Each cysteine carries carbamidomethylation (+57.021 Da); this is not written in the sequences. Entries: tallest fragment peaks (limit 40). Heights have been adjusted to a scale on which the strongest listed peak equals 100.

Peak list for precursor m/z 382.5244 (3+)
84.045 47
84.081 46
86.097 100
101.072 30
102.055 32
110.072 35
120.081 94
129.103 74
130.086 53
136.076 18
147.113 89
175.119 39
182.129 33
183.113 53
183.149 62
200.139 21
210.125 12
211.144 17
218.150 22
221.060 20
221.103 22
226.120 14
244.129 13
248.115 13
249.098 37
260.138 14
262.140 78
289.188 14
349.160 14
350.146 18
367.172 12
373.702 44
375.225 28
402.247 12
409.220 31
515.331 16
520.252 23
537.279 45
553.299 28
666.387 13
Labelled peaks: immonium E-H2O 84.05 | immonium K-NH3 84.08 | immonium L/I 86.10 | a1 101.07 | immonium E 102.06 | immonium H 110.07 | immonium F 120.08 | y1-H2O 129.10 | y1-NH3 130.09 | y1 147.11 | y2-H2O 244.13 | b2-NH3 249.10 | y2 262.14 | b3-H2O 349.16 | b3-NH3 350.15 | b3 367.17 | y3 375.23
Leading candidate: QHTQEFIDK
Reliability: 99%
Modifications: none; Matched intensity: 58%; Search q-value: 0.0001; Protein: ABC transporter domain-containing protein (abcf-3, Q20306); Observed mass: 1144.551 Da; Order not shown by the fragments: Q1-T3, Q4-F6

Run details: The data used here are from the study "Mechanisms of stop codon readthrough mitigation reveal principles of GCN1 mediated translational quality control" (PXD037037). Species in the dataset: Caenorhabditis elegans and Homo sapiens. Peptides were produced with trypsin as the protease. Acquired on Q Exactive HF with HCD.